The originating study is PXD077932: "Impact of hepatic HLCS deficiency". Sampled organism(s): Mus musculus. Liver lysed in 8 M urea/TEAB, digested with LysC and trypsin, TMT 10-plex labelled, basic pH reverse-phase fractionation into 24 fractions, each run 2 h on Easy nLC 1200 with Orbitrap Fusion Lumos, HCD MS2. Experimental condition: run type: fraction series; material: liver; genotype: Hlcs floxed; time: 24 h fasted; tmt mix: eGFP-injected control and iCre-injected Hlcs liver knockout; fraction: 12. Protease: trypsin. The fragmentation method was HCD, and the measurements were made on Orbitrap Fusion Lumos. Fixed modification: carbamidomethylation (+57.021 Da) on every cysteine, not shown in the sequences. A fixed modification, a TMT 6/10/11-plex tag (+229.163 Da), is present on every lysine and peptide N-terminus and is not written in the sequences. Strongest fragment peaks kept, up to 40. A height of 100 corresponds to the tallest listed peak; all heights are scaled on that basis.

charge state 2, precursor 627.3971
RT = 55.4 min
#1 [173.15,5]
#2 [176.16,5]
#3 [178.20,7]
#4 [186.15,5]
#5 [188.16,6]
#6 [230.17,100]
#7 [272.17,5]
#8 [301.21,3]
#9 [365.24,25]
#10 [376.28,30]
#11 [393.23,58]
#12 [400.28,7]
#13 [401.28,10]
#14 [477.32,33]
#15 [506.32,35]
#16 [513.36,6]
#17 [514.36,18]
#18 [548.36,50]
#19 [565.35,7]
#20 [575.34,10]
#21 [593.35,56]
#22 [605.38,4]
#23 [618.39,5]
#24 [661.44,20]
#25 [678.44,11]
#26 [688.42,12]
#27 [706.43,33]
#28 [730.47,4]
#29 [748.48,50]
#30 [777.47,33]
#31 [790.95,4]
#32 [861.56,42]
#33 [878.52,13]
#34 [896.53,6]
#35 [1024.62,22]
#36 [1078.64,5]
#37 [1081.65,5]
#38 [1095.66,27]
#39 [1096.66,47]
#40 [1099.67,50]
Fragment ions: 376.28 -> y1, 477.32 -> y2, 548.36 -> y3, 661.44 -> y4, 748.48 -> y5, 861.56 -> y6, 393.23 -> b1, 506.32 -> b2, 593.35 -> b3, 706.43 -> b4, 777.47 -> b5, 878.52 -> b6, 730.47 -> y5-H2O, 575.34 -> b3-H2O, 688.42 -> b4-H2O, 365.24 -> a1, 565.35 -> a3, 678.44 -> a4, 618.39 -> parent-H2O 2+, 230.17 -> intact tag
First choice: YLSIATK
Assignment confidence: 0.99
Elemental formula: C53[13C]8H102N10[15N]2O15
Calculated mass: 1252.7797 Da
Backbone bonds with an ion: 6 of 6
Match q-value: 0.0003
Species: Mus musculus
Observed mass: 1252.780 Da
Order not fixed by the main ion series: none